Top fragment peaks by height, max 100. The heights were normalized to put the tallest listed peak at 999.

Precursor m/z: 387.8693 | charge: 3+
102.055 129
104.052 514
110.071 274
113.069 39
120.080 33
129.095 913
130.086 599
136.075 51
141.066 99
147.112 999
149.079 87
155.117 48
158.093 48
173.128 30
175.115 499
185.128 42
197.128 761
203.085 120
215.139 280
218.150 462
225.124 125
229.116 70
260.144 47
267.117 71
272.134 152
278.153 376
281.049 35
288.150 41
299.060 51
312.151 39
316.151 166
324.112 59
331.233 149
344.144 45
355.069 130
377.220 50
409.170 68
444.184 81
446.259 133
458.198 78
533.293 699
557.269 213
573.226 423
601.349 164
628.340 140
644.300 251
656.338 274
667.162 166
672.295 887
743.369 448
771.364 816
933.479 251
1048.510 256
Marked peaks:
y(1) 147.112
y(2) 278.153
y(3) 377.220
y(8) 933.479
y(9) 1048.510
b(2) 229.116
b(5) 557.269
y(1)-NH3 130.086
y(2)-H2O 260.144
int DEV 344.144
int DGRD 444.184
int GRDE 458.198
Imm-E 102.055
Imm-M 104.052
Ranked matches:
* LDGRDEVVMK [confident, 98%]
Monoisotopic mass: 1160.5860 Da
Error: +0.1 ppm
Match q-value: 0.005

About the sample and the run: The sample derives from Acipenser baerii. Digest: trypsin. Tandem mass spectra were obtained on Orbitrap Exploris 480.